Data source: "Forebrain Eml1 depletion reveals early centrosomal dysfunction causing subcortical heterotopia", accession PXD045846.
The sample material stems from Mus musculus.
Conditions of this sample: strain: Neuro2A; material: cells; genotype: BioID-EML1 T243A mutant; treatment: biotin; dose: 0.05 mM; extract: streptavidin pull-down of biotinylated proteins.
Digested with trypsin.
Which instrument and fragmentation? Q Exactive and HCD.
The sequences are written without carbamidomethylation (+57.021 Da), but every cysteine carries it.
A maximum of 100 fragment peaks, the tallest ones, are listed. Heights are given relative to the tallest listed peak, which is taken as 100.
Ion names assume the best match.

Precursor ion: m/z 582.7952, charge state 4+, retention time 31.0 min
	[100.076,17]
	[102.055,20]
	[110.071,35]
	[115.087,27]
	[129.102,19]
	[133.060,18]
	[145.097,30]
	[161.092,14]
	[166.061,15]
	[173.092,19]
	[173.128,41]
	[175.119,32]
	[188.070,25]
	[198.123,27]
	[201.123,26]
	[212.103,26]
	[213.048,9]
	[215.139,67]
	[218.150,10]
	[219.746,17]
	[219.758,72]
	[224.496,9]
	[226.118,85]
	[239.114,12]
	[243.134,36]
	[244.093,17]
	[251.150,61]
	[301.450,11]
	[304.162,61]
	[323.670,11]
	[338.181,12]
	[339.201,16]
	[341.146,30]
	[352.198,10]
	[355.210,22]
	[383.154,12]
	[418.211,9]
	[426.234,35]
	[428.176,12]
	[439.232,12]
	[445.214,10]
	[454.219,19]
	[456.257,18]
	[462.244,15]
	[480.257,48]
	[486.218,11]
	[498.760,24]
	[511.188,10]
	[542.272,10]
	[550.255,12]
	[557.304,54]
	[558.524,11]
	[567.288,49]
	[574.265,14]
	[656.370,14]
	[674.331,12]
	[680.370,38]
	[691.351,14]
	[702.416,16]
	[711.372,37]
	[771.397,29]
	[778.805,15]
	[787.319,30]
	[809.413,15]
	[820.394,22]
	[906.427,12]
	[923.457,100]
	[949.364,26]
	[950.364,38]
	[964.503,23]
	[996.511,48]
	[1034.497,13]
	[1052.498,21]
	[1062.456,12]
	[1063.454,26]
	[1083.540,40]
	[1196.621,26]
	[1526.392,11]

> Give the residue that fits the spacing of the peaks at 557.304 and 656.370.
The spacing comes out at 99.066. That corresponds to valine (V), residue mass 99.068.

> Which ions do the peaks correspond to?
{"E immonium": 102.055, "H immonium": 110.071, "y1-H2O": 129.102, "y2-NH3": 201.123, "y2": 218.150, "b2": 251.150, "y3-NH3": 338.181, "internal PQL": 339.201, "internal PNE": 341.146, "b3": 352.198, "y3": 355.210, "internal SPQL": 426.234, "internal PNES": 428.176, "y4-NH3": 439.232, "b8-H2O++": 445.214, "b8++": 454.219, "y4": 456.257, "b4-H2O": 462.244, "b4": 480.257, "y9++": 498.760, "y10++": 542.272, "y5": 557.304, "y6": 656.370, "b6-NH3": 674.331, "b6": 691.351, "y13++": 711.372, "y7": 771.397, "b7": 820.394, "y9": 996.511, "y10": 1083.540, "y11": 1196.621}

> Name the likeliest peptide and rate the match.
1) IHTQPNESPQLSPQDVTTHAK: confident